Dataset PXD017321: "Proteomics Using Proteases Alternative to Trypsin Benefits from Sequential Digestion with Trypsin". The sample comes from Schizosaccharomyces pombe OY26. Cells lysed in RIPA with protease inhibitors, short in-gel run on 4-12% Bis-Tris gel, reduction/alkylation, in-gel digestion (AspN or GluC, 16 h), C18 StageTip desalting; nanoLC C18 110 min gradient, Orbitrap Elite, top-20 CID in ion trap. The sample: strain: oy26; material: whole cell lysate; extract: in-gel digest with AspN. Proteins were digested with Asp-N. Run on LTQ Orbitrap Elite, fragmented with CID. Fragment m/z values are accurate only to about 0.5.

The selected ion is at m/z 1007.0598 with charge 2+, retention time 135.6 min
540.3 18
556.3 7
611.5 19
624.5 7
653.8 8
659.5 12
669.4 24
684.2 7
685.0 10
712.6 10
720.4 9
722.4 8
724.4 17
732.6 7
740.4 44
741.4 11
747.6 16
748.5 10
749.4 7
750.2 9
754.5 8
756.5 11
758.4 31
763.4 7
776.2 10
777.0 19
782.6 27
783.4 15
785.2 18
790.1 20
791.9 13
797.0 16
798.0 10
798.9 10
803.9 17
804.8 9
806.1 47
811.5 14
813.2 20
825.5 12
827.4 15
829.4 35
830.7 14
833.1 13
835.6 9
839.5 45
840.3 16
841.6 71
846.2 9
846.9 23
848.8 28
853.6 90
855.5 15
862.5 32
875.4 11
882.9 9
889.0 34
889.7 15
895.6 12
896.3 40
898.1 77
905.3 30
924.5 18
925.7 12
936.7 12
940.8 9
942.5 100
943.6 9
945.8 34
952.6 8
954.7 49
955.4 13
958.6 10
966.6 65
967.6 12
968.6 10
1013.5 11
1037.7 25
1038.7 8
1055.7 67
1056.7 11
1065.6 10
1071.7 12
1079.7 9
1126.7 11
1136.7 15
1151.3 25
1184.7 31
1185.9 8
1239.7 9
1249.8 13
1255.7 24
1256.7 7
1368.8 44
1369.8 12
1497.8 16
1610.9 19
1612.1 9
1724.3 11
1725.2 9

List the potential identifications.
DDKNSVVAILEALEILAIS, probability 99%

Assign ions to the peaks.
[(740.4, "b7-H2O+"), (758.4, "b7+ or y7+"), (806.1, "b15++"), (811.5, "y8-H2O+ or b8-H2O+"), (829.4, "b8+"), (862.5, "b16++"), (898.1, "b17++"), (924.5, "b9-H2O+"), (925.7, "b9-H2O+ isotope"), (942.5, "b9+"), (943.6, "b9+ isotope"), (954.7, "b18++"), (958.6, "y9+"), (1037.7, "b10-H2O+"), (1038.7, "b10-H2O+ isotope"), (1055.7, "b10+"), (1056.7, "b10+ isotope"), (1071.7, "y10+"), (1184.7, "y11+"), (1185.9, "y11+ isotope"), (1255.7, "b12+ or y12+"), (1368.8, "b13+"), (1369.8, "b13+ isotope"), (1497.8, "b14+"), (1610.9, "b15+")]